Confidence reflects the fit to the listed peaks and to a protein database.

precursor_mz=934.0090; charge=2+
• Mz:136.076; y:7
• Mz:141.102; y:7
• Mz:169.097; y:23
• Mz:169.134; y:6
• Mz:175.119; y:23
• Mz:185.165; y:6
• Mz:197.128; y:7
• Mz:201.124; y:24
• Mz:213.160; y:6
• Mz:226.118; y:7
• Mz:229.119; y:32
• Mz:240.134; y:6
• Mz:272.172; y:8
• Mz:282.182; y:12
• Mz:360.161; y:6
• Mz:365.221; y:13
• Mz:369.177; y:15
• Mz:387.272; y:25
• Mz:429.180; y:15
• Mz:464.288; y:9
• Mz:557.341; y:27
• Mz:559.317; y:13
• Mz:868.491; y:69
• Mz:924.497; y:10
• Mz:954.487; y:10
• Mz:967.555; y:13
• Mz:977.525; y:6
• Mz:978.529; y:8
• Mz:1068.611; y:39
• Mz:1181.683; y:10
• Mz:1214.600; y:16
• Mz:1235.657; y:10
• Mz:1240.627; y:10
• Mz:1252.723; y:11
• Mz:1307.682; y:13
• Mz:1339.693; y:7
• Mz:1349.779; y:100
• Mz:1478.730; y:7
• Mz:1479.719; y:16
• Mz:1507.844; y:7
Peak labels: y13 1349.779, y8 868.491, y10 1068.611, b2 229.119, y5 557.341, a2 201.124, int AP 169.097, y1 175.119, b4-H2O 429.180, y9 967.555, int PAI 282.182, y12 1252.723, y11 1181.683, y2 272.172, y15 1507.844, int AP-CO 141.102, int VP 197.128, int APA 240.134, b3 360.161, int VP-CO 169.134
Candidate sequences:
1. DLMSAPAITVPVDATLPR - 0.99
Modified residues: none; Chemical formula: C82H139N21O26S; Mass error: +6.1 ppm; Matched intensity: 68%; Bonds covered: 11 of 17; Observed mass: 1866.003 Da; Order not fixed by the main ion series: D1-L2, S4-A5, P11-D13, A14-L16

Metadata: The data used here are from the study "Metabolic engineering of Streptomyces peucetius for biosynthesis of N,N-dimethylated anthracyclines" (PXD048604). The sample was prepared from Streptomyces peucetius subsp. caesius. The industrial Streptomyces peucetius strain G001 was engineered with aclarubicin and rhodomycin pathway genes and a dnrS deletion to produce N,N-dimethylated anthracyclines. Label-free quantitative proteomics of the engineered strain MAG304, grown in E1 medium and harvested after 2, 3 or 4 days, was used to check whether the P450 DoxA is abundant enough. Enzyme: trypsin. Setup: Q Exactive HF, HCD.